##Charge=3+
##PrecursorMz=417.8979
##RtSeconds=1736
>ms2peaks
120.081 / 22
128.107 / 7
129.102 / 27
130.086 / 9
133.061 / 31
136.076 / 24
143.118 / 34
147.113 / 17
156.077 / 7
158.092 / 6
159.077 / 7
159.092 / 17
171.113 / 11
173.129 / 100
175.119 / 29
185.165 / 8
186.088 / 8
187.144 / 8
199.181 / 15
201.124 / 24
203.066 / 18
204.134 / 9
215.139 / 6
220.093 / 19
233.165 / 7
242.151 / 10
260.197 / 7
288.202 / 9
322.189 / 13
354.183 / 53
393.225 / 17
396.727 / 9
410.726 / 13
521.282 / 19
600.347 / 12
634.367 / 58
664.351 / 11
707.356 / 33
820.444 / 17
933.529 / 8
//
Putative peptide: RHQGIDILVSN
ID confidence: 0.99
Not ruled out: n/a
Mods: none
Elemental formula: C53H90N18O17
Theoretical neutral mass: 1250.6731 Da
Precursor mass error: -1.0 ppm
Backbone bonds with an ion: 5 of 10
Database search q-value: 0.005
Protein match: Dehydrogenase/reductase SDR family member 4 (Dhrs4, Q99LB2)
Residues: 107-117
Species: Mus musculus
Precursor neutral mass: 1250.672 Da
Order taken from the database: R1-D6
Identified fragments: 133.061: y1 | 203.066: y2-NH3 | 220.093: y2 | 354.183: b6^2 | 410.726: b7^2 | 707.356: b6 | 820.444: b7 | 933.529: b8

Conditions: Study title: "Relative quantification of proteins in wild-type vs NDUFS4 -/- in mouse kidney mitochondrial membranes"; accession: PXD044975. The sample under study is from Mus musculus. Sample conditions: material: kidney mitochondrial membranes; genotype: wild type; health: healthy; time: age 4-5 weeks. Proteins were digested with trypsin. Instrument used: Q Exactive HF. Fragmentation used: HCD.